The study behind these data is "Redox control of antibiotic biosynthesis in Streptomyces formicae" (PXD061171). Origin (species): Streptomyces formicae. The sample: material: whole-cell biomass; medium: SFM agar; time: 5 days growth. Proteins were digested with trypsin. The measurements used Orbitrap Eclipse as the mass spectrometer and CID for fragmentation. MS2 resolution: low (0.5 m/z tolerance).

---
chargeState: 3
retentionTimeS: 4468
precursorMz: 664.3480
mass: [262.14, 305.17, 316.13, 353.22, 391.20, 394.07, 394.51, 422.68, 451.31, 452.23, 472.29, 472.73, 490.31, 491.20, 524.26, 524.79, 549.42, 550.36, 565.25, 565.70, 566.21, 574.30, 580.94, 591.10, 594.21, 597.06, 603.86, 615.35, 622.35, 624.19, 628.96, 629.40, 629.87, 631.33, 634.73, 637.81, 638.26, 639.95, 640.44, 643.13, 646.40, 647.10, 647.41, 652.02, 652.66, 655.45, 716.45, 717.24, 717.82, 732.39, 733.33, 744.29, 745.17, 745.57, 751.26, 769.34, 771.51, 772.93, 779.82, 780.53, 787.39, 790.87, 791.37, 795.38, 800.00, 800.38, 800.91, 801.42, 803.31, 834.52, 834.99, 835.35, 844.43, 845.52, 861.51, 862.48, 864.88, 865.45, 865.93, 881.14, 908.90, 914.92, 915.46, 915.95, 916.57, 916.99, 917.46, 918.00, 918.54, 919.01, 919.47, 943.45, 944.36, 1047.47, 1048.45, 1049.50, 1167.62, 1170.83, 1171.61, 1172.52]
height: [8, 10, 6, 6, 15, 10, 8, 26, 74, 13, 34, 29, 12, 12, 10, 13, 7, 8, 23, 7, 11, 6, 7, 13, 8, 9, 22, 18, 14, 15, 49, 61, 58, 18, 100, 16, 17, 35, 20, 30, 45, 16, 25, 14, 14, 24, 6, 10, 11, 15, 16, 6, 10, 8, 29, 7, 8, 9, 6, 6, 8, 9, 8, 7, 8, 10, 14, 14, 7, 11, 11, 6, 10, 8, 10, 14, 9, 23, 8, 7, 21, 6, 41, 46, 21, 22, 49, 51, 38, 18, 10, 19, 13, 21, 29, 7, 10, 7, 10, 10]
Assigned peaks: 472.29 = y8++; 490.31 = y4; 524.79 = b7++ or y14+++; 594.21 = y10++; 629.87 = y11++; 646.40 = y5; 733.33 = b4; 751.26 = y13++ or b11++; 779.82 = b12++; 844.43 = b13++; 908.90 = b14++; 943.45 = y8; 944.36 = y8 isotope; 1048.45 = b7; 1049.50 = b7 isotope
Peptide: [+304.2071]-DALEADEALLRGEER
Chance of being right: 99%
Competing matches: -
PTMs: a TMTpro tag on the N-terminus; Chemical formula: C77[13C]7H140N22[15N]2O31; Theoretical neutral mass: 1990.0292 Da; Mass error: -3.5 ppm; Taxon: Streptomyces formicae; Neutral mass: 1990.022 Da